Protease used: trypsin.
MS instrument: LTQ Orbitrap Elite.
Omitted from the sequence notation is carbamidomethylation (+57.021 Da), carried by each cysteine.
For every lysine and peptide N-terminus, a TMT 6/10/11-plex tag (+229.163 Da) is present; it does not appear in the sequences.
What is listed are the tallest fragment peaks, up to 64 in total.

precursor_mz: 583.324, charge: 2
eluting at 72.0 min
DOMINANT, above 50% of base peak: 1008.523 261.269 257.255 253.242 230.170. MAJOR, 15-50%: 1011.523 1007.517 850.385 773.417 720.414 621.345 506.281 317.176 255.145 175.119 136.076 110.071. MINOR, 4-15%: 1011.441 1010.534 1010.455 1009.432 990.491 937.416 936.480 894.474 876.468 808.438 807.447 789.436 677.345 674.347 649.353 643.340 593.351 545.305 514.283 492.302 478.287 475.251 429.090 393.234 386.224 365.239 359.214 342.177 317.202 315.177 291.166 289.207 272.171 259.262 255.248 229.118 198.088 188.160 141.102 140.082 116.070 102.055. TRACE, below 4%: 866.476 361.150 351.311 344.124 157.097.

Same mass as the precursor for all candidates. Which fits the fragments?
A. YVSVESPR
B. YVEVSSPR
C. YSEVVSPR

Best fit: B
Count of matched b and y ions: 8 for A, 11 for B and 6 for C.

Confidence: 0.99
Labelled peaks: 175.119: y1, 272.171: y2, 545.305: y5, 674.347: y6, 773.417: y7, 393.234: b1, 492.302: b2, 621.345: b3, 720.414: b4, 807.447: b5, 894.474: b6, 255.145: y2-NH3, 342.177: y3-NH3, 789.436: b5-H2O, 876.468: b6-H2O, 365.239: a1, 593.351: a3, 102.055: immonium E, 136.076: immonium Y, 230.170: tag ion